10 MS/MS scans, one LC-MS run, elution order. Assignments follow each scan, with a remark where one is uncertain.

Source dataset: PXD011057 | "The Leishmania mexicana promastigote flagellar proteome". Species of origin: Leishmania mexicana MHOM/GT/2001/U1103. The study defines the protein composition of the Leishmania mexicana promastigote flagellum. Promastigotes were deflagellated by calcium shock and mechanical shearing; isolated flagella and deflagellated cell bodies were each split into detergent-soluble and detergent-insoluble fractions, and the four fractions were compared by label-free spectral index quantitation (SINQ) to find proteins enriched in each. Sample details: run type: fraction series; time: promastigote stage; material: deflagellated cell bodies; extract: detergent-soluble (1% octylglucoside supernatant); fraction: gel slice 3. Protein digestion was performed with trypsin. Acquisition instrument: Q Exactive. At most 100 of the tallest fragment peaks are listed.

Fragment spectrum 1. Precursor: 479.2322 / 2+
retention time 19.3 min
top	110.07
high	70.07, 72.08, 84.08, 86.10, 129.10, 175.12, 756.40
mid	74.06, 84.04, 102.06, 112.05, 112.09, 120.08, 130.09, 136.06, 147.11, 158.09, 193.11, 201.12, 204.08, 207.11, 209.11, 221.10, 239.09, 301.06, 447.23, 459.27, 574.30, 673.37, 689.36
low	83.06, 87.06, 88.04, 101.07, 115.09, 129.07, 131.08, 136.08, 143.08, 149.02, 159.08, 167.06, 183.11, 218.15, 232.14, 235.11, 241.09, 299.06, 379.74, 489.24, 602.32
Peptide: HM(+15.99)VDNIGR (moderate, 80%)
Observed mass: 956.450 Da
Peak assignments: {"175.12": "y1", "232.14": "y2", "459.27": "y4", "574.30": "y5", "673.37": "y6", "158.09": "y1-NH3", "756.40": "y7-CH4SO", "221.10": "b2-CH4SO", "241.09": "b4-H2O^2", "447.23": "p-CH4SO^2", "72.08": "immonium V", "86.10": "immonium L/I", "87.06": "immonium N", "88.04": "immonium D", "110.07": "immonium H", "112.09": "immonium R-NH3"}

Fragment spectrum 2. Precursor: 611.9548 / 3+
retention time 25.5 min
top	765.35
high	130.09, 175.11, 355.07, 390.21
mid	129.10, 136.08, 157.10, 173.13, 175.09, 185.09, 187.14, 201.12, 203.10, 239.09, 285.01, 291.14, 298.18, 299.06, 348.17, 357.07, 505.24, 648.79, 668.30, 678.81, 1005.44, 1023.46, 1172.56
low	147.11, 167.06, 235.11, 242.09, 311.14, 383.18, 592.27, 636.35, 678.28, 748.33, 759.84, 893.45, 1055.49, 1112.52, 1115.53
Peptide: unassigned
Observed mass: 1832.843 Da

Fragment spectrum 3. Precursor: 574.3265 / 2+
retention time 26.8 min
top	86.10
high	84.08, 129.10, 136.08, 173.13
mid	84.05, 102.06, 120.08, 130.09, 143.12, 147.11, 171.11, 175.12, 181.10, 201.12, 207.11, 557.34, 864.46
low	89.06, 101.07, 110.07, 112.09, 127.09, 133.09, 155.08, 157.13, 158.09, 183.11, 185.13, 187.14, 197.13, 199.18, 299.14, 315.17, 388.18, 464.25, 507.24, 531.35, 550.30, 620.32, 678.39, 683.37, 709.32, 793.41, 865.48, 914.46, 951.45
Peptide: LGIADKFQGAK (high, 90%)
Taxon: Leishmania mexicana | Observed mass: 1146.638 Da
Peak assignments: {"147.11": "y1", "550.30": "y5", "678.39": "y6", "793.41": "y7", "864.46": "y8", "171.11": "b2", "129.10": "y1-H2O", "130.09": "y1-NH3", "201.12": "y2-NH3", "143.12": "a2", "157.13": "int. IA-CO", "185.13": "int. IA", "315.17": "int. ADK", "84.05": "immonium Q-NH3", "84.08": "immonium K-NH3", "86.10": "immonium L/I", "101.07": "immonium Q", "120.08": "immonium F"}

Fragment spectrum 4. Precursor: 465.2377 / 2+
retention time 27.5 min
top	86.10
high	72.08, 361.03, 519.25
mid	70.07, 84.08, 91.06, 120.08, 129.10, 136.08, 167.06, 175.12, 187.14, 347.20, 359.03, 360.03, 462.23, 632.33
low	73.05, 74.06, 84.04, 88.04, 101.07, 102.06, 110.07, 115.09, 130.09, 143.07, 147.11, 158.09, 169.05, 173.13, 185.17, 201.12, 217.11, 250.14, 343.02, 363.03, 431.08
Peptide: no peptide assigned
Observed mass: 928.461 Da

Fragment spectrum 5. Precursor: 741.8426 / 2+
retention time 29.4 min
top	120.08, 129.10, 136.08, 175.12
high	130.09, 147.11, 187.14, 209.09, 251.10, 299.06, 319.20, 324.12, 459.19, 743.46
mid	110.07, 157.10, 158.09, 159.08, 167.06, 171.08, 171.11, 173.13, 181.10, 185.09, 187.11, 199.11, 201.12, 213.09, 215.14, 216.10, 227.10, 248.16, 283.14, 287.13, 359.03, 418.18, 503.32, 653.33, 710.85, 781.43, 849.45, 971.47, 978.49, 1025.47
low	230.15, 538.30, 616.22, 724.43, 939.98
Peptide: EPDYESC(+57.02)VAIATK (very high, 98%)
Taxon: Leishmania mexicana | Observed mass: 1481.671 Da
Peak assignments: {"147.11": "y1", "248.16": "y2", "319.20": "y3", "503.32": "y5", "849.45": "y8", "978.49": "y9", "227.10": "b2", "129.10": "y1-H2O", "130.09": "y1-NH3", "230.15": "y2-H2O", "209.09": "b2-H2O", "324.12": "b3-H2O", "616.22": "b5-H2O", "199.11": "a2", "418.18": "int. SC(+57.02)VA", "136.08": "immonium Y"}

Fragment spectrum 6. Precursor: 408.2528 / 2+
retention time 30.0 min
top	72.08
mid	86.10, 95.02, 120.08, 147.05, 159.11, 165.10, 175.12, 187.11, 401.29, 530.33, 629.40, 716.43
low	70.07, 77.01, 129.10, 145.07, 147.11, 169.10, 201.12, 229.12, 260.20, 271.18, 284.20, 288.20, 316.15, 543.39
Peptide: VSVELLR (very high, 98%)
Taxon: Leishmania mexicana | Observed mass: 814.491 Da
Peak assignments: {"175.12": "y1", "288.20": "y2", "401.29": "y3", "530.33": "y4", "629.40": "y5", "716.43": "y6", "187.11": "b2", "271.18": "y2-NH3", "169.10": "b2-H2O", "159.11": "a2", "201.12": "int. VE-CO", "229.12": "int. VE", "316.15": "int. SVE", "72.08": "immonium V", "86.10": "immonium L/I"}

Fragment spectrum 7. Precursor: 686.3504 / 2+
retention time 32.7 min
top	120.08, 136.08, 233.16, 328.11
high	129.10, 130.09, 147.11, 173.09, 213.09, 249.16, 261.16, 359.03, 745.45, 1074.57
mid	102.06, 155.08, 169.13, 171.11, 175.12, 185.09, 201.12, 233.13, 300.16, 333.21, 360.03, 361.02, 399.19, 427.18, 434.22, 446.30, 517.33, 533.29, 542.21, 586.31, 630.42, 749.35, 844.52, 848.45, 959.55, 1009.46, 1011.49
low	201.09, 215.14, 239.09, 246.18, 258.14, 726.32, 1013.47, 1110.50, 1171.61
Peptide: EAPDDVDIALSVK (very high, 99%)
Taxon: Leishmania mexicana | Observed mass: 1370.686 Da
Peak assignments: {"147.11": "y1", "246.18": "y2", "333.21": "y3", "446.30": "y4", "517.33": "y5", "630.42": "y6", "745.45": "y7", "844.52": "y8", "959.55": "y9", "1074.57": "y10", "1171.61": "y11", "586.31": "y11^2", "201.09": "b2", "129.10": "y1-H2O", "130.09": "y1-NH3", "102.06": "a1", "173.09": "a2", "300.16": "int. DIA", "328.11": "int. PDD", "427.18": "int. PDDV", "542.21": "int. PDDVD"}

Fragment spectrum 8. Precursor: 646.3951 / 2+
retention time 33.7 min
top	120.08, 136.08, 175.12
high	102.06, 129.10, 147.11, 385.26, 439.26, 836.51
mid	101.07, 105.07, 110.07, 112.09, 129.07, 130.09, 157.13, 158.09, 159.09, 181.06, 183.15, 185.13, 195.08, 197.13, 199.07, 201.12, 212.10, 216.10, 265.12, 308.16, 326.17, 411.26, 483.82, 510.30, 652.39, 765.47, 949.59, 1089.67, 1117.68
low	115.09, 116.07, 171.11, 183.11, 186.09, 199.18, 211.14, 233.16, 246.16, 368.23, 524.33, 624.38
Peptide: (-17.03)-QTIIALQRPLR (high, 85%)
Taxon: Leishmania mexicana | Observed mass: 1290.776 Da
Peak assignments: {"175.12": "y1", "385.26": "y3", "483.82": "y8^2", "326.17": "b3", "439.26": "b4", "510.30": "b5", "1117.68": "b10", "158.09": "y1-NH3", "368.23": "y3-NH3", "524.33": "y4-NH3", "652.39": "y5-NH3", "765.47": "y6-NH3", "836.51": "y7-NH3", "949.59": "y8-NH3", "195.08": "b2-H2O", "308.16": "b3-H2O", "411.26": "a4", "1089.67": "a10", "157.13": "int. IA-CO", "183.15": "int. PL-CO", "185.13": "int. IA", "211.14": "int. PL", "101.07": "immonium Q", "112.09": "immonium R-NH3"}

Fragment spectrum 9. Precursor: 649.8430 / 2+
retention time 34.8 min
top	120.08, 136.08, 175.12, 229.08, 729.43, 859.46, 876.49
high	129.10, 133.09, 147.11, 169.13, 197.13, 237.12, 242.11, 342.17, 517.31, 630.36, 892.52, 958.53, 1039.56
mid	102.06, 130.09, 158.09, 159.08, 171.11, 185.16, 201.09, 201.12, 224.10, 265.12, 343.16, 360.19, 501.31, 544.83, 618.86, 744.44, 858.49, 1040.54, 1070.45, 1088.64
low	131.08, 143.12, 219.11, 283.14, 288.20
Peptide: ASTYFVENVLR (very high, 99%)
Taxon: Leishmania mexicana | Observed mass: 1297.671 Da
Peak assignments: {"175.12": "y1", "288.20": "y2", "501.31": "y4", "630.36": "y5", "729.43": "y6", "876.49": "y7", "1039.56": "y8", "159.08": "b2", "158.09": "y1-NH3", "858.49": "y7-H2O", "859.46": "y7-NH3", "242.11": "b3-H2O", "131.08": "a2", "237.12": "int. TY-CO", "265.12": "int. TY", "102.06": "immonium E", "120.08": "immonium F", "136.08": "immonium Y"}

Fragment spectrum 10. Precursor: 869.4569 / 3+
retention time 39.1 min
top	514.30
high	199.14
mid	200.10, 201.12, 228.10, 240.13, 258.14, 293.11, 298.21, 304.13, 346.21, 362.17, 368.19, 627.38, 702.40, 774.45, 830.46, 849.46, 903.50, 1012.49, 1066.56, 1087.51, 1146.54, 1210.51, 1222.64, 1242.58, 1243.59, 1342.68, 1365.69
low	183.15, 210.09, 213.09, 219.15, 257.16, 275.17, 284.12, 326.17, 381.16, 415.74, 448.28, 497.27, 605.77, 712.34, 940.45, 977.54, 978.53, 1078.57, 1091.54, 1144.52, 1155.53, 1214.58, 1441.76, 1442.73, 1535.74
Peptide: VVVFDLGSTHTEVGVYEFLPAAQK (high, 90%)
Taxon: Leishmania mexicana | Observed mass: 2605.349 Da
Peak assignments: {"275.17": "y2", "346.21": "y3", "514.30": "y5", "627.38": "y6", "774.45": "y7", "903.50": "y8", "1066.56": "y9", "1222.64": "y11", "199.14": "b2", "298.21": "b3", "257.16": "y2-H2O", "258.14": "y2-NH3", "497.27": "y5-NH3", "200.10": "int. AQ", "240.13": "int. PAA", "293.11": "int. YE", "362.17": "int. VFD", "368.19": "int. PAAQ"}